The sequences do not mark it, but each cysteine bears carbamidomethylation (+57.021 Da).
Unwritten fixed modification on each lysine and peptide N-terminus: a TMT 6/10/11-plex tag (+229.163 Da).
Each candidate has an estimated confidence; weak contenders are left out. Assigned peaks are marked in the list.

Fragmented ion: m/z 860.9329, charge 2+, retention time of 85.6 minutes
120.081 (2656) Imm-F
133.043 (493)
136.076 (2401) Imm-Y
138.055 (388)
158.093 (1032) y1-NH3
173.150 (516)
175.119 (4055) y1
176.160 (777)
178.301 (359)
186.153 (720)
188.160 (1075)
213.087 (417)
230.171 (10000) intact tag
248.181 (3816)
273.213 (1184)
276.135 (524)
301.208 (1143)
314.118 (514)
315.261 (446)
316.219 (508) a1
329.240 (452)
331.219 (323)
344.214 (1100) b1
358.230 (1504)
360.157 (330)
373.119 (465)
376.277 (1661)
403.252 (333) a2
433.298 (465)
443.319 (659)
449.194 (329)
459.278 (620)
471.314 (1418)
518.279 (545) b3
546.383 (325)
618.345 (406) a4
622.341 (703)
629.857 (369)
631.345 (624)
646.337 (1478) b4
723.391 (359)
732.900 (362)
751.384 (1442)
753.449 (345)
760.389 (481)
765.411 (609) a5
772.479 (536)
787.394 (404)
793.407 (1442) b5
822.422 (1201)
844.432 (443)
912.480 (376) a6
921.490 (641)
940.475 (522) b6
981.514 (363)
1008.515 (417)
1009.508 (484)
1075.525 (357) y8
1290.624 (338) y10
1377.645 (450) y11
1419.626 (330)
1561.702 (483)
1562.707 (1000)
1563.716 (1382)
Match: NSSQFFQSYVER
Confidence in the match: 0.99
Formula: C74[13C]4H114N19[15N]O24 | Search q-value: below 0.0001 | Organism: Mus musculus | Order not fixed by the main ion series: Q7-E11
Probably co-isolated: TQYEAVATSNM[Oxidation]QETEEWYR (3+), giving b2 459.28, b3 622.34, b4 751.38, b5 822.42, b6 921.49

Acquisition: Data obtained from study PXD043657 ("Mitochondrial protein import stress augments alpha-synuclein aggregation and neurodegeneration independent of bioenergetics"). The biological source of the sample is Mus musculus. Recorded for this sample: material: spinal cord, Triton X-100 insoluble fraction; extract: 0.5% Triton X-100 insoluble fraction. For digestion, trypsin was used. These spectra were measured on Orbitrap Fusion Lumos.